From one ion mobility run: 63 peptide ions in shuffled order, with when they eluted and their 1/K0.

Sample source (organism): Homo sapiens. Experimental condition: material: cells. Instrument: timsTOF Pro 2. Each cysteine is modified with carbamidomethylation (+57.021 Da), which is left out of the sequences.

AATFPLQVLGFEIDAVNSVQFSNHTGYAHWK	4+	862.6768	111.8	1.029
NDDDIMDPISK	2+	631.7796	64.1	0.903
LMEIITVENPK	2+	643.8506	76.3	0.942
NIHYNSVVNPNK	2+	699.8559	40.5	0.964
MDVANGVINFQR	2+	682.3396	78.1	0.930
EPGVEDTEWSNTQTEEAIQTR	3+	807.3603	74.2	0.950
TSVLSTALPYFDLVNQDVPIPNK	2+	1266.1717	110.4	1.320
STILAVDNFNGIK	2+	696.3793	84.1	0.945
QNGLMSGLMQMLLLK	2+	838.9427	115.5	1.063
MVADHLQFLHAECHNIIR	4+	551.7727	74.1	0.809
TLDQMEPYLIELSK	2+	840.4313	99.2	1.046
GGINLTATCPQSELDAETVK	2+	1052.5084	80.0	1.171
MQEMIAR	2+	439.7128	39.3	0.777
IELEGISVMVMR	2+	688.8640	97.6	0.961
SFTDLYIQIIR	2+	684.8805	102.1	0.959
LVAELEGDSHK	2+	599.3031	40.1	0.895
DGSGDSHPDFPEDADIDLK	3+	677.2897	77.3	0.812
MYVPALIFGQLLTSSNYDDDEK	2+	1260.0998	114.6	1.312
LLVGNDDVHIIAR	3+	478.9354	70.2	0.771
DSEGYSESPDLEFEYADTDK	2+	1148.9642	85.9	1.165
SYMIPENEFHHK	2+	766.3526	50.6	0.983
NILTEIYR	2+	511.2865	79.2	0.835
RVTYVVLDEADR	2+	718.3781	57.2	0.978
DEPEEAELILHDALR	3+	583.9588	95.3	0.851
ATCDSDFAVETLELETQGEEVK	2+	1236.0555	96.5	1.263
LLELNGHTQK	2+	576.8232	38.4	0.906
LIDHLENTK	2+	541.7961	37.7	0.852
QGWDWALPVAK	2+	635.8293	94.3	0.906
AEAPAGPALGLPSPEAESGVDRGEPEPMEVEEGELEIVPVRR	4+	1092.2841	98.1	1.158
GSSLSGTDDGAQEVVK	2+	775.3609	47.6	0.993
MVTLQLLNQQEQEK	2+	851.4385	79.8	1.038
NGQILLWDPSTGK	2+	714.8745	85.0	0.949
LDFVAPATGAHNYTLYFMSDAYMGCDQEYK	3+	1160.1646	104.6	1.082
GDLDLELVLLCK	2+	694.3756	103.1	0.965
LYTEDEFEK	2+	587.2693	53.9	0.869
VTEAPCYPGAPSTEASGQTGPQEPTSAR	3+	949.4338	61.0	0.943
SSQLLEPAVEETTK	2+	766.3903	62.2	0.985
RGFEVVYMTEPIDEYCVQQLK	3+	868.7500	96.0	0.945
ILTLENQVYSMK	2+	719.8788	80.1	0.983
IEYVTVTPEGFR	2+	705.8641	81.0	0.948
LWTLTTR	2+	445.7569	64.0	0.790
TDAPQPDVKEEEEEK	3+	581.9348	39.1	0.798
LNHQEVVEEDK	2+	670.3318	14.8	0.908
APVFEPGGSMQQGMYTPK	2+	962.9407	76.3	1.092
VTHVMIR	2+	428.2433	15.4	0.765
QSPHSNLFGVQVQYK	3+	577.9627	65.8	0.807
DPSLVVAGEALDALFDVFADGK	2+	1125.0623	119.0	1.227
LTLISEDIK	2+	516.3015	70.3	0.835
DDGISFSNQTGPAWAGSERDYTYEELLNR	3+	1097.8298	98.1	1.056
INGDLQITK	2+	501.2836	46.7	0.796
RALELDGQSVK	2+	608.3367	42.4	0.904
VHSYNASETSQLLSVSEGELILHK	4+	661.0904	89.6	0.898
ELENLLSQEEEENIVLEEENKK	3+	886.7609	91.1	1.054
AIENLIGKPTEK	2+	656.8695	50.6	0.950
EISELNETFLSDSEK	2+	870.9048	82.9	1.052
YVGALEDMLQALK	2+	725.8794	106.0	0.974
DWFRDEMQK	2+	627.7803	64.1	0.895
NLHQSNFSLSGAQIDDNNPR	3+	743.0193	62.2	0.865
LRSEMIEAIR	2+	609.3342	53.6	0.915
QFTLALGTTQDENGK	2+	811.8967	71.9	1.027
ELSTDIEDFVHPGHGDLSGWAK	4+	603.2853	93.8	0.897
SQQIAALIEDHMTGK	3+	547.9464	79.3	0.822
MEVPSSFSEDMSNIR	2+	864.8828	85.7	1.046